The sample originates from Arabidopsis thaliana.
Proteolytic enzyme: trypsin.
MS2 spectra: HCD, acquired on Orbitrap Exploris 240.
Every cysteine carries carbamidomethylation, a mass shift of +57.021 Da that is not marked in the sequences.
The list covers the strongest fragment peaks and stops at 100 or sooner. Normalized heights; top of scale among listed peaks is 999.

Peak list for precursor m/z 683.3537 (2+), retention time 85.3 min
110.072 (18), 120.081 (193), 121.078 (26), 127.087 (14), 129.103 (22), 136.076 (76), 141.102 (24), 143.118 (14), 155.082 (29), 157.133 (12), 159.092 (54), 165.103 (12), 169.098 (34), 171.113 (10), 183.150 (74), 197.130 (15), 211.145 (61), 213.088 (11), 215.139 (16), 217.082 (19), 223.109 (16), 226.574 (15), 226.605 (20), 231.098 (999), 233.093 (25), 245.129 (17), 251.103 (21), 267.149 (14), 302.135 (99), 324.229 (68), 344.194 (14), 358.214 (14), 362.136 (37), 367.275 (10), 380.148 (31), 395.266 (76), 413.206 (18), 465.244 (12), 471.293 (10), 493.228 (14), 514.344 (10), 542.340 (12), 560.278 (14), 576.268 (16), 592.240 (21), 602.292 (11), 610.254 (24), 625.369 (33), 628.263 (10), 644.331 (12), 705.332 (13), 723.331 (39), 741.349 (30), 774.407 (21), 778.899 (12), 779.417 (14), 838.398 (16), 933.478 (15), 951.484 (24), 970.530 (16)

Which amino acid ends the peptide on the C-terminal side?
Aspartate, written D.

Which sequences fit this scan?
YSEITFPILAPD (almost certain)

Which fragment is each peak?
immonium F 120.081, immonium Y 136.076, AP-CO internal 141.102, AP internal 169.098, PI-CO internal 183.150, IT-H2O internal 197.130, PI internal 211.145, y2-H2O 213.088, IT internal 215.139, SE internal 217.082, a2 223.109, y2 231.098, b2-H2O 233.093, FP internal 245.129, b2 251.103, y3 302.135, PIL internal 324.229, FPI internal 358.214, b3-H2O 362.136, b3 380.148, PILA internal 395.266, b4 493.228, b5-H2O 576.268, b6-H2O 723.331, b6 741.349, b7 838.398, b8-H2O 933.478, b8 951.484

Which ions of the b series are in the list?
b2, b3, b4, b6, b7 and b8.

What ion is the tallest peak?
At m/z 231.098: y2, corresponding to the last 2 residues (PD), charge 1+.

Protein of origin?
Cytochrome f (petA, P56771), residues 158 to 169 (shared; other genes: 1).